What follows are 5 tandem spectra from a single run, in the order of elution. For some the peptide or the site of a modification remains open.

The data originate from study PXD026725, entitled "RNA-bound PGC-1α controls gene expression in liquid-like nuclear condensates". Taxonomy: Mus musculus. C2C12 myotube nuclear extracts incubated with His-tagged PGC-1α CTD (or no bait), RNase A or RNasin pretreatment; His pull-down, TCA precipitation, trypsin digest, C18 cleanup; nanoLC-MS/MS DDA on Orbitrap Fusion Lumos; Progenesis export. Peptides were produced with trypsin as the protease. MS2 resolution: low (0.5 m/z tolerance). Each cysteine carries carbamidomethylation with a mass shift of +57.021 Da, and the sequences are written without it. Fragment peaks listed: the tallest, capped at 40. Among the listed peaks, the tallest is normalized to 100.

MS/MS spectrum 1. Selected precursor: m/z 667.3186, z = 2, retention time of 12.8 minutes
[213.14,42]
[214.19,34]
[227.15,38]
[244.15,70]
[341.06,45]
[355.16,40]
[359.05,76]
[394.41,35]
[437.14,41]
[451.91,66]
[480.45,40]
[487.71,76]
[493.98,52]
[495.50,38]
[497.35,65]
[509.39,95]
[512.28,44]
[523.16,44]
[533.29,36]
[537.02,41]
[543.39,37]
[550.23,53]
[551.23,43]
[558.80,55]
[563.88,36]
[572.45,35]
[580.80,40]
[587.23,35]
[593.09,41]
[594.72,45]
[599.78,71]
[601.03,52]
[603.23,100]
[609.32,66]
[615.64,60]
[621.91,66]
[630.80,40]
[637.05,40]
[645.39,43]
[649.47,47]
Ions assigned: no ion series assigned
Proposed peptide: unidentified

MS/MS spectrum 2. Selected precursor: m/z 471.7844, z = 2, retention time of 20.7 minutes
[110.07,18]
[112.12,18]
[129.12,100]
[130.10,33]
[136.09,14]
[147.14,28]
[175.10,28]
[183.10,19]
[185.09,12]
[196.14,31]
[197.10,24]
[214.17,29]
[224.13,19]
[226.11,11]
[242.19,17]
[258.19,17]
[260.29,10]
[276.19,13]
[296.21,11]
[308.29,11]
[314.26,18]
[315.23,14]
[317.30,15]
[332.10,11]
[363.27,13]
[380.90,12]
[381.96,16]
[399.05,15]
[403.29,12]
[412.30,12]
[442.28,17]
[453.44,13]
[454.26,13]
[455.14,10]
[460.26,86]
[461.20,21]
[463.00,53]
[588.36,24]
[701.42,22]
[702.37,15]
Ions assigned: 129.12: y1-H2O | 147.14: y1 | 214.17: a2 | 224.13: b2-H2O | 242.19: b2 | 260.29: y2 | 296.21: b3-NH3 | 463.00: precursor-H2O^2 | 701.42: y6
Proposed peptide: QIAQEIIK (65%)

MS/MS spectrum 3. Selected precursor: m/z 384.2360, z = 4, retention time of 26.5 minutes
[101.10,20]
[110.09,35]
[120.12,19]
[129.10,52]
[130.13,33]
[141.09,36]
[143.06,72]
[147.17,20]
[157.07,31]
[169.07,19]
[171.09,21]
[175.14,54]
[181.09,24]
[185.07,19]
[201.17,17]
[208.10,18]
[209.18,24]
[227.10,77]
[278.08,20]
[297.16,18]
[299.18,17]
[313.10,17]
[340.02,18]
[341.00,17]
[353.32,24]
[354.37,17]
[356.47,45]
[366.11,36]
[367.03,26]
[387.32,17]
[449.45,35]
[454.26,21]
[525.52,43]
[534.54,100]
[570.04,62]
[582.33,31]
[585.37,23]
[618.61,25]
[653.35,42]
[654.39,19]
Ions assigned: 143.06: a2 | 157.07: y1-H2O | 171.09: b2 | 175.14: y1 | 299.18: b3 | 387.32: y3 | 454.26: b13^3 | 534.54: y9^2 | 570.04: y10^2 | 585.37: y5 | 618.61: y11^2
Proposed peptide: AVQPAPTRKPTVIR (90%)
Mass error: -0.1 ppm
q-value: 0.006
Order not shown by the fragments: A1-V2, P6-K9, P10-T11, V12-I13

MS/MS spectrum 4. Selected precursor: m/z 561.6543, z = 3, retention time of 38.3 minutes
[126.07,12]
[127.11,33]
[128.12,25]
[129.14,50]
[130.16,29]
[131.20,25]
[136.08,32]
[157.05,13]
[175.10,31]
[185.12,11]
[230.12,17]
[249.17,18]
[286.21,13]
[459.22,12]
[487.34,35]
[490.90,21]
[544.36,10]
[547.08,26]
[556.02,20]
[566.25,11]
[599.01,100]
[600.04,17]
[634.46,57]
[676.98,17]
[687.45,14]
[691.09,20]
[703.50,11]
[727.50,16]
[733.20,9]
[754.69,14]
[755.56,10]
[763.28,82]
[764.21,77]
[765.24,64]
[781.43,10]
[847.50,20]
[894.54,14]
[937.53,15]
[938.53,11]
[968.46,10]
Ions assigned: no ion series assigned
Proposed peptide: unidentified

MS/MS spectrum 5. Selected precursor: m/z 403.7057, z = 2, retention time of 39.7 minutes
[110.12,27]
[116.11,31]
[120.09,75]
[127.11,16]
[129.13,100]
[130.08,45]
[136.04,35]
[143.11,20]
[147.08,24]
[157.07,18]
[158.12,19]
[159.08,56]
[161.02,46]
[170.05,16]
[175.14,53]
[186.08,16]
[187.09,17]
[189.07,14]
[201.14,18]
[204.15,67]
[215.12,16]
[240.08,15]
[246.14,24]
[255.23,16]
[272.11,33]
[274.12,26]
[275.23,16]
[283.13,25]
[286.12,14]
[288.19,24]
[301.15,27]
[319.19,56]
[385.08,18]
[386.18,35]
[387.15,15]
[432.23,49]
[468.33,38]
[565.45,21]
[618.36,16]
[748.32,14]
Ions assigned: no ion series assigned
Proposed peptide: no reliable match